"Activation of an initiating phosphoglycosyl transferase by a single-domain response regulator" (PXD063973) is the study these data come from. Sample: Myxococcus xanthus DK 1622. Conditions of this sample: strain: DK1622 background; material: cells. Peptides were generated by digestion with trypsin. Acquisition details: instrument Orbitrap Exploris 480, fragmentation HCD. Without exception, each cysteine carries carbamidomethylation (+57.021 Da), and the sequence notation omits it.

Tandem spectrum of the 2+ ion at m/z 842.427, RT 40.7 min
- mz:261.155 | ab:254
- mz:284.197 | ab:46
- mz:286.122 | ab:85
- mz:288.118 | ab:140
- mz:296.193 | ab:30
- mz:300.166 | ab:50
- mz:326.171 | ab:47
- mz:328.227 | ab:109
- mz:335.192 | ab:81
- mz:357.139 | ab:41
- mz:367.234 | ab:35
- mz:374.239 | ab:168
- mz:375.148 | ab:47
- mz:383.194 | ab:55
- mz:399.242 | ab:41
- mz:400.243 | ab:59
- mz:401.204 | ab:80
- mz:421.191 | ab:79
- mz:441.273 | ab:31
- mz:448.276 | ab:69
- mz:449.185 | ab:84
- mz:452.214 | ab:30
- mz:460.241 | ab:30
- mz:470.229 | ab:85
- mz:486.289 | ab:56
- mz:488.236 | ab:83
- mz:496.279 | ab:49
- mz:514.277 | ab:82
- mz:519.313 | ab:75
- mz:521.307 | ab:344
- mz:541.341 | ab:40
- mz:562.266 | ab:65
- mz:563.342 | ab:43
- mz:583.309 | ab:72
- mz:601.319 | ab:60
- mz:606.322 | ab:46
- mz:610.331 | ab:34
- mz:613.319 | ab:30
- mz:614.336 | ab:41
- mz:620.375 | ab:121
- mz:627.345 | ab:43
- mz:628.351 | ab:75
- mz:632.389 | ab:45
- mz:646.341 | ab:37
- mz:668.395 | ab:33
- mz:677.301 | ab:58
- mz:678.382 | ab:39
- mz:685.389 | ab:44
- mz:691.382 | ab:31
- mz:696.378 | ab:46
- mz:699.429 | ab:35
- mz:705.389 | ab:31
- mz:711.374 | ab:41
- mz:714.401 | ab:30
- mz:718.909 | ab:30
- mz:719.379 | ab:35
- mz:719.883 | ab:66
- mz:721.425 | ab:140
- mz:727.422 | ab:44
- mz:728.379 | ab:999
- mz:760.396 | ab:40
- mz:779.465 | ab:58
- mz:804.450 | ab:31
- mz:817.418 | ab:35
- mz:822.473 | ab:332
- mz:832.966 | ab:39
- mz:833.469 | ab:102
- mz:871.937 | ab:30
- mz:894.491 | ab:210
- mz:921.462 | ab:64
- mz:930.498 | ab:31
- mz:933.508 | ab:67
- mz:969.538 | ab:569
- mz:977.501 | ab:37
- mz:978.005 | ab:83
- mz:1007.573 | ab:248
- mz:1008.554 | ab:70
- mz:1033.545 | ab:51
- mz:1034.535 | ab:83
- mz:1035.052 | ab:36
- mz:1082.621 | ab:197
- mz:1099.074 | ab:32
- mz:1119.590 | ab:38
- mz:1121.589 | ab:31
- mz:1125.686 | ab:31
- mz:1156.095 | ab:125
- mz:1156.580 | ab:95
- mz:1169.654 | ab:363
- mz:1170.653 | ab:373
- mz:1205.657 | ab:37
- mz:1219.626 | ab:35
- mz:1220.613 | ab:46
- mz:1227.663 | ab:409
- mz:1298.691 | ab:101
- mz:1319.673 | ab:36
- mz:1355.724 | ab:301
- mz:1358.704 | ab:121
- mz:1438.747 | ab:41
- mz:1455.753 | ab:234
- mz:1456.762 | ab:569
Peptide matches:
- VEPMGYLDFLALTSK (confidence 0.90)
Explained intensity: 28%
Bonds covered: 9 of 14
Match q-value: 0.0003
Protein's organism: Myxococcus xanthus
Neutral mass: 1682.839 Da
Cleavage: one end was not made by the enzyme
Residues the ladder does not order: V1-E2, G5-Y6, F9-L10, T13-K15
Peak annotations: 286.122 is PMG internal; 326.171 is b3+; 335.192 is y3+; 448.276 is y4+; 449.185 is PMGY internal; 519.313 is y5+; 562.266 is PMGYL internal; 614.336 is y11++; 677.301 is b6+; 719.379 is y13-H2O++; 728.379 is y13++; 779.465 is y7+; 894.491 is y8+; 1007.573 is y9+; 1227.663 is y11+; 1358.704 is y12+; 1455.753 is y13+